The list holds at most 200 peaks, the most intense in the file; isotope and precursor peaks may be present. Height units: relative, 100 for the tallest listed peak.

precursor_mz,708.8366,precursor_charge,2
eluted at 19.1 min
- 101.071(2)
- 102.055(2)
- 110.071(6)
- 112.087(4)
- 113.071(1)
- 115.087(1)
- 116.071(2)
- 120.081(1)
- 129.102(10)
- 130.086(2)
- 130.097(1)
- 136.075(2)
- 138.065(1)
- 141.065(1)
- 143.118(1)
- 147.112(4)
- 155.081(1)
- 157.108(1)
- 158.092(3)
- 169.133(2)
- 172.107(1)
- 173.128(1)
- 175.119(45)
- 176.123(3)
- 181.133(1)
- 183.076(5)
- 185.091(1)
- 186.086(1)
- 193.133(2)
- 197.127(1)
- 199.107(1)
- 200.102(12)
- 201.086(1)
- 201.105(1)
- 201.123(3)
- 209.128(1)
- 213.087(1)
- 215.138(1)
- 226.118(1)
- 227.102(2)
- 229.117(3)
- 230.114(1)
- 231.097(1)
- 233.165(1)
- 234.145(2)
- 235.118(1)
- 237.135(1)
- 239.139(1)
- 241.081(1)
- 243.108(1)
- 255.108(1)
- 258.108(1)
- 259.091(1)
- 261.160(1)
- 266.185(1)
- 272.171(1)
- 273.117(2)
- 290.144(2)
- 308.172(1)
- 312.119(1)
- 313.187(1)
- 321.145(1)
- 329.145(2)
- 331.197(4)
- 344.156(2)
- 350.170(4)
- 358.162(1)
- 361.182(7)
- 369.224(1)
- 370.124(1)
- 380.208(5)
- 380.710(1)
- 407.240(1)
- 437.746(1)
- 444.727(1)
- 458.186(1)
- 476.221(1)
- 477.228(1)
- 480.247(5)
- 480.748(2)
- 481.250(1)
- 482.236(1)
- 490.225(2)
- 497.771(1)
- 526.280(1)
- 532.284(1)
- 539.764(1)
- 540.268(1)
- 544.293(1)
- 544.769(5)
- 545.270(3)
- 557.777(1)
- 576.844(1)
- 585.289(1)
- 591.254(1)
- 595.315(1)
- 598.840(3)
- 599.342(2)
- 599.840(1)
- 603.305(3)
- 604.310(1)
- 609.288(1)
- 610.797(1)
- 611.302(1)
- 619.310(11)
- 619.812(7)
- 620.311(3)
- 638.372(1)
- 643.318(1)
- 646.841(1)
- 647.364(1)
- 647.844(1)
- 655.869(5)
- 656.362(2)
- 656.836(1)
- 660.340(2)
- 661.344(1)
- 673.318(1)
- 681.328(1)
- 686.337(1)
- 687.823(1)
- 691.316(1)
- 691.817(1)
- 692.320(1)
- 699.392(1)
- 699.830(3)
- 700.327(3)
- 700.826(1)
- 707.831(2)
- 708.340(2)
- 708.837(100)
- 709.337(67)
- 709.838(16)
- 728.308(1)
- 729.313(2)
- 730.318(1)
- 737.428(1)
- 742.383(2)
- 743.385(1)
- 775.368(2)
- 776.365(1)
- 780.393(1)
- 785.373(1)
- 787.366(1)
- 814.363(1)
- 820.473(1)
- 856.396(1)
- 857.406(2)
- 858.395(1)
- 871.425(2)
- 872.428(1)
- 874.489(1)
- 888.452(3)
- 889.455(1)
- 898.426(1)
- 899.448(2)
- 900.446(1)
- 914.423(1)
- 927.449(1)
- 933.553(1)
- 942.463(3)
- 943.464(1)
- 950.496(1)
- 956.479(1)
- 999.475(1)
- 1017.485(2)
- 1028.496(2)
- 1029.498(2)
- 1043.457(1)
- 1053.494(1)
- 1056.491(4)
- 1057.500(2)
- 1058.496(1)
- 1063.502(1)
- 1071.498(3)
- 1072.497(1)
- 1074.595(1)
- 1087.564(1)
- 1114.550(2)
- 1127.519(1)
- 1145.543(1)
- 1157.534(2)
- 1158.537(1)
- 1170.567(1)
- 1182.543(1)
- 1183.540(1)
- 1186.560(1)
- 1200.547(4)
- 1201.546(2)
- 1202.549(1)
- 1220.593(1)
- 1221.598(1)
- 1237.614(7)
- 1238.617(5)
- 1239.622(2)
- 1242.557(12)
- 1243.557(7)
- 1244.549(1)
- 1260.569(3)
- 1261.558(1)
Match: AQEEAERLEADR (prob. 0.99)
Modified residues: none; Chemical formula: C56H93N19O24; Theoretical neutral mass: 1415.6641 Da; Mass error: -3.8 ppm; Protein match: Ezrin (EZR, P15311); Observed mass: 1415.659 Da; Residues the ladder does not order: none
Matched peaks:
mz,ion
175.119,y1
290.144,y2
361.182,y3
490.225,y4
603.305,y5
380.208,y6(2+)
888.452,y7
444.727,y7(2+)
480.247,y8(2+)
544.769,y9(2+)
609.288,y10(2+)
673.318,y11(2+)
200.102,b2
329.145,b3
458.186,b4
814.363,b7
927.449,b8
1056.491,b9
1242.557,b11
157.108,y1-H2O
158.092,y1-NH3
273.117,y2-NH3
344.156,y3-NH3
742.383,y6-NH3
871.425,y7-NH3
942.463,y8-NH3
1071.498,y9-NH3
1200.547,y10-NH3
183.076,b2-NH3
312.119,b3-NH3
172.107,a2
1028.496,a9
699.830,precursor-H2O(2+)
708.837,precursor(2+)
201.086,int EA
230.114,int QE-CO
231.097,int EE-CO
241.081,int EE-H2O
258.108,int QE
259.091,int EE
101.071,imm(Q)
102.055,imm(E)
112.087,imm(R-NH3)
176.123,y1 M+1
201.105,b2 M+1
380.710,y6(2+) M+1
480.748,y8(2+) M+1
481.250,y8(2+) M+2
545.270,y9(2+) M+1
604.310,y5 M+1
700.327,precursor-H2O(2+) M+1
700.826,precursor-H2O(2+) M+2
709.337,precursor(2+) M+1
709.838,precursor(2+) M+2
743.385,y6-NH3 M+1
872.428,y7-NH3 M+1
889.455,y7 M+1
943.464,y8-NH3 M+1
1029.498,a9 M+1
1057.500,b9 M+1
1058.496,b9 M+2
1072.497,y9-NH3 M+1
1201.546,y10-NH3 M+1
1202.549,y10-NH3 M+2
1243.557,b11 M+1

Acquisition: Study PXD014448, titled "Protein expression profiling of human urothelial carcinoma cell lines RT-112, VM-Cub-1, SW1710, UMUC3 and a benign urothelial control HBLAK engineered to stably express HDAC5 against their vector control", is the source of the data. The sample material stems from Homo sapiens. The study examines how stable lentiviral overexpression of HDAC5 changes the proteome of four urothelial carcinoma cell lines (RT112, VM-Cub-1, SW1710, UM-UC-3), each compared with its vector-only control. A benign immortalized urothelial cell line (HBLAK) with vector only was included as a non-cancerous reference. The sample: strain: UM-UC-3; material: cultured cells; genotype: HDAC5 overexpression (lentiviral); health: urothelial carcinoma; medium: DMEM GlutaMAX with 10% fetal calf serum. Peptides were generated by digestion with trypsin. Instrument: Q Exactive (fragmentation by HCD).